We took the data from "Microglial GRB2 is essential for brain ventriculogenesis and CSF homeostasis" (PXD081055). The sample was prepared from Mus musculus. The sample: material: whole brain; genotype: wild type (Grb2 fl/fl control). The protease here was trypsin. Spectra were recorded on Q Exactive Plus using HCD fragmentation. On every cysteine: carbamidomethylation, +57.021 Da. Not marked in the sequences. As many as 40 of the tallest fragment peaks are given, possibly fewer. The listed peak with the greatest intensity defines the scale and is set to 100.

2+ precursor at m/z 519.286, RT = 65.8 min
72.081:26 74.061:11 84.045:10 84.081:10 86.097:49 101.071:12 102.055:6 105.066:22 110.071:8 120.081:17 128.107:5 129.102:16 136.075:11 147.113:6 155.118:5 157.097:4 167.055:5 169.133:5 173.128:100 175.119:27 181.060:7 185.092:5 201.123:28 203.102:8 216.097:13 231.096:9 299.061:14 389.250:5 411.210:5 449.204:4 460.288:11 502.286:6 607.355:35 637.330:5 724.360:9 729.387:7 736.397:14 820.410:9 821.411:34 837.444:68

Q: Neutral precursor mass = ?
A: The calculation (m/z − 1.00728) × 2 returns 1036.557 Da.

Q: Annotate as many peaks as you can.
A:
mz,ion
175.119,y1
389.250,y3
460.288,y4
607.355,y5
736.397,y6
837.444,y7
201.123,b2
74.061,a1
173.128,a2
203.102,internal-TE-CO
231.096,internal-TE
449.204,internal-TEFA
72.081,imm(V)
84.045,imm(E-H2O)
86.097,imm(L/I)
102.055,imm(E)
120.081,imm(F)

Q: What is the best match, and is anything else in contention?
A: TVTEFAITR 0.99

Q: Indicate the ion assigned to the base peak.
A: The peak at m/z 173.128 belongs to a2, i.e. the first 2 residues (TV), charge 1+, minus CO.

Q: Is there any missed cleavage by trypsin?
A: It has none.